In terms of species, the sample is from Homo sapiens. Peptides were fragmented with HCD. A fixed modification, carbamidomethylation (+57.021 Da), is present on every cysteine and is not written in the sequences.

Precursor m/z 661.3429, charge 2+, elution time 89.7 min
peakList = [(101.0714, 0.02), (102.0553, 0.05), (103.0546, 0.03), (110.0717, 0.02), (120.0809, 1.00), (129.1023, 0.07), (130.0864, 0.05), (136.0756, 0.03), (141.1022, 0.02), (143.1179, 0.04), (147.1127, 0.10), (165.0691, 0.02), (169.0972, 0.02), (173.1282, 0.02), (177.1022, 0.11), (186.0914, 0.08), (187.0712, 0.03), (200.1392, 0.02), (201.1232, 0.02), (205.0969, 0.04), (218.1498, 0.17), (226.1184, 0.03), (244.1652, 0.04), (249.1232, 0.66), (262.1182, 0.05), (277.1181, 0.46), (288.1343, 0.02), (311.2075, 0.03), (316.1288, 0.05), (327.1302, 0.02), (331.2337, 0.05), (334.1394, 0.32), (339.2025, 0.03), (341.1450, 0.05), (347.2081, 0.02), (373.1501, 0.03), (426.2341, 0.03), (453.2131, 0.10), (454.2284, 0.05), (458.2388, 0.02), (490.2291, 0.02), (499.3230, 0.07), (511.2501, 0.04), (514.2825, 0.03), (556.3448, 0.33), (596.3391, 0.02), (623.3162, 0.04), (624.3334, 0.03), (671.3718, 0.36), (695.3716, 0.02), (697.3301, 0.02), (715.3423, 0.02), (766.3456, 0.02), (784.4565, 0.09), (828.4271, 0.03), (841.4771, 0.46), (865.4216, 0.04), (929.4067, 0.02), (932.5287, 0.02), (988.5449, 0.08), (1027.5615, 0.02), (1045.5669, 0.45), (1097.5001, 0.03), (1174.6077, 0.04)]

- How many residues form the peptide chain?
  13 residues in total.

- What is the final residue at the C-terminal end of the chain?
  K, that is, lysine.

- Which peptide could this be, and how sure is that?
  FEGFGIDGPAIAK
Confidence: 99%

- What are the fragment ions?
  {"y1": 147.11, "y2": 218.15, "y3": 331.23, "y5": 499.32, "y6": 556.34, "y7": 671.37, "y8": 784.46, "y9": 841.48, "y10": 988.54, "y11": 1045.57, "y12": 1174.61, "b2": 277.12, "b3": 334.14, "b7": 766.35, "y1-H2O": 129.10, "y1-NH3": 130.09, "y2-H2O": 200.14, "y2-NH3": 201.12, "y11-H2O": 1027.56, "y11-H2O++": 514.28, "b3-H2O": 316.13, "a2": 249.12, "internal PA-CO": 141.10, "internal PA": 169.10, "internal GF-CO": 177.10, "internal EG": 187.07, "internal GF": 205.10, "internal GPA": 226.12, "internal GFG": 262.12, "internal GPAI": 339.20, "internal DGPA": 341.15, "imm E": 102.06, "imm F": 120.08}

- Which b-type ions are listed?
  b2, b3 and b7.

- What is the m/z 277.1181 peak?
  The signal at m/z 277.1181 is annotated b2: the first 2 residues (FE), charge 1+.

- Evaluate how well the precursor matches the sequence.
  The expected m/z is 661.3430, making the error -0.1 ppm.